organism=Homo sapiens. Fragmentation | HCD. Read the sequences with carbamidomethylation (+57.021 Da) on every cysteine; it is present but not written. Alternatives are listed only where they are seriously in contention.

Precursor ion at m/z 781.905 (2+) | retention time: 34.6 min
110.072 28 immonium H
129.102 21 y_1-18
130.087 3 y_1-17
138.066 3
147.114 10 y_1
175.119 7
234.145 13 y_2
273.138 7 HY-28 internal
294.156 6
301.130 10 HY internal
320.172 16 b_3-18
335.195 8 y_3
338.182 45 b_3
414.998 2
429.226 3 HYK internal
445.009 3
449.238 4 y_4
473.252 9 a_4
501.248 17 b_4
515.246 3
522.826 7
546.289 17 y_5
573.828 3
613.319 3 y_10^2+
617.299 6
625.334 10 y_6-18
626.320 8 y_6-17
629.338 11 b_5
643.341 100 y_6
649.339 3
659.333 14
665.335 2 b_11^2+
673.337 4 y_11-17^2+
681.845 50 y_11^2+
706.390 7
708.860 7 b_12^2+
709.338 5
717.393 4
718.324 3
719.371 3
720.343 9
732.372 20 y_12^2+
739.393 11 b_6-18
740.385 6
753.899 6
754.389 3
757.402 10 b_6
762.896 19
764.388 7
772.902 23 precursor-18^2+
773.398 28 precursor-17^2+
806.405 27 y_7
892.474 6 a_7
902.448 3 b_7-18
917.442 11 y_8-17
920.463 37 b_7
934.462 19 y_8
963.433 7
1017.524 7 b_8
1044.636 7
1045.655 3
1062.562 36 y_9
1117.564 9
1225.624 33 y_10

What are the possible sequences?
VTHYKQYPPNTSK (prob. 99%)

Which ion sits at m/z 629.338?
m/z 629.338 is labelled b_5, which refers to the first 5 residues (VTHYK), charge 1+.

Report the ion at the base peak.
The ion y_6 gives the peak at m/z 643.341; it corresponds to the last 6 residues (PPNTSK), charge 1+.

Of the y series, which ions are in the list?
y1, y2, y3, y4, y5, y6, y7, y8, y9, y10, y11 and y12.